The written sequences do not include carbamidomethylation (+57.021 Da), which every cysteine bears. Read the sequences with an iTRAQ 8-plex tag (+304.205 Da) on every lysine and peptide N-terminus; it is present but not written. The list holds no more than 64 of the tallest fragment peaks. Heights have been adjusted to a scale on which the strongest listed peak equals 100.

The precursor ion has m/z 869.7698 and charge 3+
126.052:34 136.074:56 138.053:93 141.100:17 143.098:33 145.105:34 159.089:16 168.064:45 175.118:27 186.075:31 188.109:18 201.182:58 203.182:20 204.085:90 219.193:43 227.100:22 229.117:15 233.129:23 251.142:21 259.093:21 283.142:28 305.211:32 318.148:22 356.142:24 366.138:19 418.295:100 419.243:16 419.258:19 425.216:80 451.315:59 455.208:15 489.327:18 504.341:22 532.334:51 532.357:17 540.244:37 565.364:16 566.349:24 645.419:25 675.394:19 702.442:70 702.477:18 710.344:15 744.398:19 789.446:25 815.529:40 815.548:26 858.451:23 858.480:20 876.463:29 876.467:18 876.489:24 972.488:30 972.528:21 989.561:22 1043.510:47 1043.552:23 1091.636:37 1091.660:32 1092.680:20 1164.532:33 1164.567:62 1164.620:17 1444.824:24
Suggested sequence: INN[Ammonia-loss]DVEAPYGYIEYLDK - 35% / none of these - 65%
Observed mass: 2606.288 Da
Peak annotations: Y immonium = 136.07; tag ion = 305.21; b1 = 418.30; y1 = 451.32; a2 = 504.34; b2 = 532.33; y2 = 566.35; b4 = 744.40; b6 = 972.49; b7 = 1043.55

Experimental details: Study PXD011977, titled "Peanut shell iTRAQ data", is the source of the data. The sample derives from Arachis hypogaea. Recorded for this sample: run type: fraction series; material: shell; extract: high-pH reversed-phase peptide fraction; itraq channels: mixed treatment conditions. The protein sample was treated with trypsin for digestion. Instrument of acquisition: TripleTOF 5600.